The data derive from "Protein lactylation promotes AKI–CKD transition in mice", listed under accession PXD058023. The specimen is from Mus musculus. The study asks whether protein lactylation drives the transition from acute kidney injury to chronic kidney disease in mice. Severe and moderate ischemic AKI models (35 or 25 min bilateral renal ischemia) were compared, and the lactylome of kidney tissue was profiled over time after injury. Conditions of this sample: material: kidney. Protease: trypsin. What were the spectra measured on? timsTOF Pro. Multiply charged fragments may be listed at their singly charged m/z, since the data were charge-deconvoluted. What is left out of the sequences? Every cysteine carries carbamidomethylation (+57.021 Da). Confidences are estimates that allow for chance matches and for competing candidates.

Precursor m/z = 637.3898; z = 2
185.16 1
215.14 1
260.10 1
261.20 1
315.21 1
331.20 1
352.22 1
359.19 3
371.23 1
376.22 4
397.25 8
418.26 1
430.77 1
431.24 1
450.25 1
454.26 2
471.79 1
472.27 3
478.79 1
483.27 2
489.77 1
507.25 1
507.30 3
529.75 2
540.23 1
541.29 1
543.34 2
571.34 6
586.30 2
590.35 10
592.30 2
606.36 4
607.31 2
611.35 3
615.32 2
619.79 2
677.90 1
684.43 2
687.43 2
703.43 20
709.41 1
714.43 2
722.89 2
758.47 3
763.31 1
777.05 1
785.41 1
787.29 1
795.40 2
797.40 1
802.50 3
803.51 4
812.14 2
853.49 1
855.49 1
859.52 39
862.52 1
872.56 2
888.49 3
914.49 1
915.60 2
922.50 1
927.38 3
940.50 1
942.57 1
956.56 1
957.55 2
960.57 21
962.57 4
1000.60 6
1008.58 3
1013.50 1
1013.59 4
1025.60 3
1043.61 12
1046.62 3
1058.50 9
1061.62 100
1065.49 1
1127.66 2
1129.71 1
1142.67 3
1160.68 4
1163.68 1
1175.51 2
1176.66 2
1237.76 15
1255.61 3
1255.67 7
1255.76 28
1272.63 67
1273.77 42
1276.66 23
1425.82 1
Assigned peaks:
376.22	y3
590.35	y4
703.43	y5
352.22	y5^2
802.50	y6
859.52	y7
960.57	y8
1061.62	y9
1160.68	y10
472.27	b5
571.34	b6
684.43	b7
1127.66	b10
359.19	y3-NH3
942.57	y8-H2O
1043.61	y9-H2O
1142.67	y10-H2O
397.25	b4-H2O
454.26	b5-H2O
185.16	a2
543.34	a6
1273.77	precursor
371.23	int(TGVL)
Best hit: LVTTGVLK[hydroxyisobutyryl]QTK 90%
Mods: hydroxyisobutyrylation on K8
Chemical formula: C57H104N14O18
Calculated monoisotopic mass: 1272.7653 Da
Measured neutral mass: 1272.765 Da
Order not fixed by the main ion series: Q9-T10